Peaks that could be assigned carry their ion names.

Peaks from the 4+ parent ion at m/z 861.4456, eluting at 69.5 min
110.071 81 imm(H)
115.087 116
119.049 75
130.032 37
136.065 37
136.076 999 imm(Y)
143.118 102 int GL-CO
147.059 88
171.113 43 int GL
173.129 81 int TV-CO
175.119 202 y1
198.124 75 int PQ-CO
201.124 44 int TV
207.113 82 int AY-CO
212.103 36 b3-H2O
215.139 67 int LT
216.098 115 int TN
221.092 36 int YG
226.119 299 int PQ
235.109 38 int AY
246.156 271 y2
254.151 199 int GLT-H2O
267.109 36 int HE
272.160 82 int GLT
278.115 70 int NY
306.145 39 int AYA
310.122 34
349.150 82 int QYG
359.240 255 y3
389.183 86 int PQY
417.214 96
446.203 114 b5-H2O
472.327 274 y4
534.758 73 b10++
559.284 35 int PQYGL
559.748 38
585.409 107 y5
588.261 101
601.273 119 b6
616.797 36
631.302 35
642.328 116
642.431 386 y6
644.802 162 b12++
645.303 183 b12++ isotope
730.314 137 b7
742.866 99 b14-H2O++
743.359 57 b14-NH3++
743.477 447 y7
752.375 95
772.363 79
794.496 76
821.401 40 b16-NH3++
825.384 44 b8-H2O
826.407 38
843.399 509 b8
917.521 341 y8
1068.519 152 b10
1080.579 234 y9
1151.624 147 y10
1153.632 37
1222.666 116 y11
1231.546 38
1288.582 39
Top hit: ASAYAHELPQYGLTVGLTNYAAAYC[Propionamide]TGLLLAR
P(correct): 90%
Error: +4.1 ppm
Share of listed intensity explained: 86%
Neutral mass: 3441.753 Da
Order taken from the database: A1-H6, P9-Q10, Y11-G12, L13-A21

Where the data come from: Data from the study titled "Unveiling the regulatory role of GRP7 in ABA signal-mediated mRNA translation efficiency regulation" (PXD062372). Sample: Arabidopsis thaliana. The sample: material: seedlings, 3 days old; strain: Col-0; genotype: pACTIN2::FLAG-eL18y transgenic; extract: anti-FLAG immunoprecipitate; method: in-gel digest, nanoLC-MS/MS Q Exactive. Proteins were digested with trypsin. How were the ions fragmented? By HCD.